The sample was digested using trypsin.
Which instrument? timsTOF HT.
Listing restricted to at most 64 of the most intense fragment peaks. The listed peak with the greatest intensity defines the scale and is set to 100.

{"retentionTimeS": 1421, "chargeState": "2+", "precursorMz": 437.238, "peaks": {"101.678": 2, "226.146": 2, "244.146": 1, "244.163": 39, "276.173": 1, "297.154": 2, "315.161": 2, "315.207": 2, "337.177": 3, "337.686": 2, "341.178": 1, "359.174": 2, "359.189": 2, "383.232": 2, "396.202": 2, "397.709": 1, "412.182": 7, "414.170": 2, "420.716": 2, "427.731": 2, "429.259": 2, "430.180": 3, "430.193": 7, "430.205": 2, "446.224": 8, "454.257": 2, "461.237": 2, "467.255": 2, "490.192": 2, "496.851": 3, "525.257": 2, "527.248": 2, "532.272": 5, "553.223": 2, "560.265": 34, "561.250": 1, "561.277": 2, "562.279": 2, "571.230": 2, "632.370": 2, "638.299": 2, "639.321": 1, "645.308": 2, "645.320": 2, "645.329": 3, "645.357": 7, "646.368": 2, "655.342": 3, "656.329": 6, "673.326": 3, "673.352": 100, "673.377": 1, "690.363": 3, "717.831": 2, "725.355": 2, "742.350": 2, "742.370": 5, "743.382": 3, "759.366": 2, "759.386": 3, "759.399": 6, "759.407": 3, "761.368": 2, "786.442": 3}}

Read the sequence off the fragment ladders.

The precursor, m/z 437.238 with charge state 2+, has neutral mass 872.461 Da.

y series (read from the C-terminus; start 19.018, water plus a proton):
y2 244.163: +225.145 = a gap, perhaps K + P
y3 359.189: +115.026 = D
y4 446.224: +87.035 = S
y5 560.265: +114.041 = N
y6 673.352: +113.087 = L/I
y7 786.442: +113.090 = L/I
The gap from the last y ion to the whole peptide (MH+) is 87.03, which corresponds to S

From these steps alone: SLLNSD(225.145 Da). Each L may be isoleucine.

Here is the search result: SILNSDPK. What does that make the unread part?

PK accounts for the 225.145 gap (calc. 225.148).
The whole peptide comes to 872.460 Da, against 872.461 measured.

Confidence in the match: 0.99
Interpreted peaks: 244.163: y2, 359.189: y3, 446.224: y4, 560.265: y5, 673.352: y6, 337.177: y6²⁺, 786.442: y7, 341.178: y3-H2O, 655.342: y6-H2O, 656.329: y6-NH3, 430.193: internal LNSD
Probably mixed in: INLADAQK, 2+, precursor 436.74. Ions: 461.237: y4, 532.272: y5, 645.357: y6, 759.399: y7